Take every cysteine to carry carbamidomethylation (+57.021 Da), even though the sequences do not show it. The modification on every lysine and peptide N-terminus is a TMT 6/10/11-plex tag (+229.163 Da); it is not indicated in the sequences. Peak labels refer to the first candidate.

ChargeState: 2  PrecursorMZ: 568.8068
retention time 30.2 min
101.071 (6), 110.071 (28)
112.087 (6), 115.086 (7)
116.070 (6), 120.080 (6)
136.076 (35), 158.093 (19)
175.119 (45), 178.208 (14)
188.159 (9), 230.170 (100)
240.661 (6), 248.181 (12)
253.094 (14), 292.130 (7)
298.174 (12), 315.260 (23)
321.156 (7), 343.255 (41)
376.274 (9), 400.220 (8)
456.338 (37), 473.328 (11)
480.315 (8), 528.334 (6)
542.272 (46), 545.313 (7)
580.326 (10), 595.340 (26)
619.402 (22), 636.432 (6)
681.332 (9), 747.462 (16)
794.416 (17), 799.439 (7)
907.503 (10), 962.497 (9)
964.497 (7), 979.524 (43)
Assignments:
y1	175.119
y4	542.272
b1	343.255
b2	480.315
b3	595.340
b5	799.439
b5(2+)	400.220
b6	962.497
y1-17	158.093
y2-17	321.156
a1	315.260
int HD	253.094
imm. H	110.071
imm. R-17	112.087
imm. F	120.080
imm. Y	136.076
intact tag	230.170
Possible sequences:
1. LHDFGYR: 99%
Formula: C50[13C]4H78N13[15N]O13
Theoretical neutral mass: 1135.5977 Da
Precursor error: +1.2 ppm
Matched intensity: 60%
Bonds covered: 5 of 6
From protein: Nicotinamide phosphoribosyltransferase (Nampt, Q99KQ4)
Protein positions: 190-196
Taxon: Mus musculus
Order taken from the database: F4-G5
Probable second peptide in the scan: LLYQQSR [z=2] - b2 456.338, b3 619.402, y5 681.332, b4 747.462, y6 794.416

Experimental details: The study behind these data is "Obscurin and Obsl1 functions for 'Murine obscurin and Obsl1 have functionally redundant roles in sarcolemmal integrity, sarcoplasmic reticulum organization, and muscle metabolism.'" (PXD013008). Material from Mus musculus was analysed. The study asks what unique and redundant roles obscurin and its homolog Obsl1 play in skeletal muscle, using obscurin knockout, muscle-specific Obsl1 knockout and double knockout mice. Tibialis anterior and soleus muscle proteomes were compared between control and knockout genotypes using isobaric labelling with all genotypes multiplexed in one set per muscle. Sample conditions: run type: fraction series; material: soleus muscle. Digest: trypsin. The mass spectrometer used was LTQ Orbitrap Elite, with HCD as the fragmentation method.